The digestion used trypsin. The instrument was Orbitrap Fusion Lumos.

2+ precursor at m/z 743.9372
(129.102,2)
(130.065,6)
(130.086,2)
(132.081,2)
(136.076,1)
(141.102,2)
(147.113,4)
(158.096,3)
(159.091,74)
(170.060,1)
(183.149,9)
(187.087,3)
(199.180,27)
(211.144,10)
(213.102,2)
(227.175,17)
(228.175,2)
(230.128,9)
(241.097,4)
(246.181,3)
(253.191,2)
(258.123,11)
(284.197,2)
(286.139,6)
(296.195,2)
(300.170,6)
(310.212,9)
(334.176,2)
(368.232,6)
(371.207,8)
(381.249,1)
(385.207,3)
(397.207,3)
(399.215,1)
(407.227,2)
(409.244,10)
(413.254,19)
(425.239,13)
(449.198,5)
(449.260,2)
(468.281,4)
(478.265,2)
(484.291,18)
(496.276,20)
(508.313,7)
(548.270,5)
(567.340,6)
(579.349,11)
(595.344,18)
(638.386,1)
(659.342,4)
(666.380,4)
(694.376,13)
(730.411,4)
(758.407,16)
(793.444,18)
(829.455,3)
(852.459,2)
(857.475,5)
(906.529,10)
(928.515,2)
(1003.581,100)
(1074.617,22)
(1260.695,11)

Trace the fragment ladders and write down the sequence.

Precursor neutral mass is 1485.860 Da (m/z 743.9372, charge state 2+).

y series read C-terminus first; origin at water plus a proton (19.018):
y1 147.113: +128.095 = K
y2 246.181: +99.068 = V
y3 409.244: +163.063 = Y
y4 508.313: +99.069 = V
y5 579.349: +71.036 = A
y6 694.376: +115.027 = D
y7 793.444: +99.068 = V
y8 906.529: +113.085 = L/I
y9 1003.581: +97.052 = P
y10 1074.617: +71.036 = A
y11 1260.695: +186.078 = W
Last y ion to MH+: 226.17 = possibly L/I + L/I

Here is the b series, read from the N-terminus and starting from a proton (1.007):
b2 227.175: +226.168 = possibly L/I + L/I
b3 413.254: +186.079 = W
b4 484.291: +71.037 = A

Reading, N- to C-terminus: [226.168]WAPLVDAVYVK (unresolved stretches are given as masses). Each L may be isoleucine.

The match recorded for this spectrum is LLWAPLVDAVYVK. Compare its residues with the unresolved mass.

The gap of 226.168 is LL, calculated 226.168.
Total: 1485.860 Da calculated, 1485.860 Da from the precursor.

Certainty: high, 99%
Marked peaks: 147.113 = y1, 246.181 = y2, 409.244 = y3, 508.313 = y4, 579.349 = y5, 694.376 = y6, 793.444 = y7, 906.529 = y8, 1003.581 = y9, 1074.617 = y10, 1260.695 = y11, 227.175 = b2, 413.254 = b3, 484.291 = b4, 129.102 = y1-H2O, 130.086 = y1-NH3, 199.180 = a2, 183.149 = int. PL-CO, 211.144 = int. PL, 230.128 = int. WA-CO, 258.123 = int. WA, 286.139 = int. VDA, 300.170 = int. LW, 310.212 = int. PLV, 334.176 = int. AVY, 371.207 = int. LWA, 381.249 = int. APLV, 385.207 = int. VDAV, 425.239 = int. PLVD, 496.276 = int. PLVDA, 595.344 = int. PLVDAV, 136.076 = Imm-Y, 159.091 = Imm-W